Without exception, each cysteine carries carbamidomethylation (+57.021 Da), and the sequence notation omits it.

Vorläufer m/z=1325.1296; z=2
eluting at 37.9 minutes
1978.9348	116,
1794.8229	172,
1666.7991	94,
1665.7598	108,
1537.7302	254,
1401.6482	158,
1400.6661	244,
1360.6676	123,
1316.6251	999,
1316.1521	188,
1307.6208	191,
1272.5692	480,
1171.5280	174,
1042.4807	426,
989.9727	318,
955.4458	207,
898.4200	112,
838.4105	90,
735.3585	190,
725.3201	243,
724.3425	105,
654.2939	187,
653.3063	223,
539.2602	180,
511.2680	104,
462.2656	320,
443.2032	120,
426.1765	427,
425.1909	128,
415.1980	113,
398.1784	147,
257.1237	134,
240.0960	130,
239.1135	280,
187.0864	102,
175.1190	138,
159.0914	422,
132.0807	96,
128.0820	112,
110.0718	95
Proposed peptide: QQWIDAIEQHKTESGYGSESSLR, probability 0.99
Modified residues: none
Molecular formula: C113H173N33O41
Theoretical neutral mass: 2648.2467 Da
Matched intensity: 86%
Measured neutral mass: 2648.245 Da
Peak identities: 175.1190 -> y1, 462.2656 -> y4, 735.3585 -> y7, 898.4200 -> y8, 955.4458 -> y9, 1042.4807 -> y10, 1171.5280 -> y11, 1272.5692 -> y12, 1400.6661 -> y13, 1537.7302 -> y14, 1665.7598 -> y15, 1794.8229 -> y16, 1978.9348 -> y18, 989.9727 -> y18²⁺, 257.1237 -> b2, 443.2032 -> b3, 239.1135 -> b2-H2O, 240.0960 -> b2-NH3, 425.1909 -> b3-H2O, 426.1765 -> b3-NH3, 539.2602 -> b4-NH3, 653.3063 -> b5-H2O, 654.2939 -> b5-NH3, 724.3425 -> b6-H2O, 725.3201 -> b6-NH3, 838.4105 -> b7-NH3, 1360.6676 -> b11-NH3, 1316.6251 -> p-NH3²⁺, 415.1980 -> WID internal, 110.0718 -> imm. H, 159.0914 -> imm. W

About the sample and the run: Taxon: Homo sapiens. The digest was prepared with trypsin. Fragmentation type: HCD.